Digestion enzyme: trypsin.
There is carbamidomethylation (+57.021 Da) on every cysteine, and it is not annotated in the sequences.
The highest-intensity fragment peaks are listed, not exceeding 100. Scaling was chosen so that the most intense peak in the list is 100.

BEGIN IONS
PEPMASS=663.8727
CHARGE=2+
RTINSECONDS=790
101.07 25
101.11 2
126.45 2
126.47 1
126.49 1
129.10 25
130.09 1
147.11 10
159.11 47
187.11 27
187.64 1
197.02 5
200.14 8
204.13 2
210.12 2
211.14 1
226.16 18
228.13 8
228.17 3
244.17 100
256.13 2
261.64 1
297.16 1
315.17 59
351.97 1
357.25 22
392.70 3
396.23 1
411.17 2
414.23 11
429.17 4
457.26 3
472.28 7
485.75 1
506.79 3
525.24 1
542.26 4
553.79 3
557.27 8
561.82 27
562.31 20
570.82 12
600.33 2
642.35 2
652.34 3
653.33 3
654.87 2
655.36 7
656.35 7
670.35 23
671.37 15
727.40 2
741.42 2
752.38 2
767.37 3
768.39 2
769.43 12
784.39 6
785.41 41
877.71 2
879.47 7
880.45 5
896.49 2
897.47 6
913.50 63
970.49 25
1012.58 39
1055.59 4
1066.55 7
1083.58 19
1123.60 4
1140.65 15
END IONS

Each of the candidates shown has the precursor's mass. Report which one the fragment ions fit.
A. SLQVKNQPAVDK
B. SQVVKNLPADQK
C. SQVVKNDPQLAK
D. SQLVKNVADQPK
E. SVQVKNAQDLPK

E, which is SVQVKNAQDLPK.

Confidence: 0.99
Annotated peaks: 101.11 [K immonium], 129.10 [y1-H2O], 130.09 [y1-NH3], 147.11 [y1], 159.11 [a2], 187.11 [b2], 200.14 [internal VQ-CO], 211.14 [internal LP], 226.16 [y2-H2O], 228.13 [internal VQ], 228.17 [internal VK], 244.17 [y2], 297.16 [b3-H2O], 315.17 [b3], 357.25 [y3], 396.23 [b4-H2O], 414.23 [b4], 429.17 [internal NAQD], 457.26 [y8++], 472.28 [y4], 485.75 [b9++], 506.79 [y9++], 561.82 [y10-H2O++], 562.31 [y10-NH3++], 570.82 [y10++], 600.33 [y5], 654.87 [prec-H2O++], 655.36 [prec-NH3++], 671.37 [y6], 727.40 [b7], 768.39 [y7-NH3], 785.41 [y7], 896.49 [y8-NH3], 913.50 [y8], 970.49 [b9], 1012.58 [y9], 1055.59 [a10], 1066.55 [b10-NH3], 1083.58 [b10], 1123.60 [y10-NH3], 1140.65 [y10]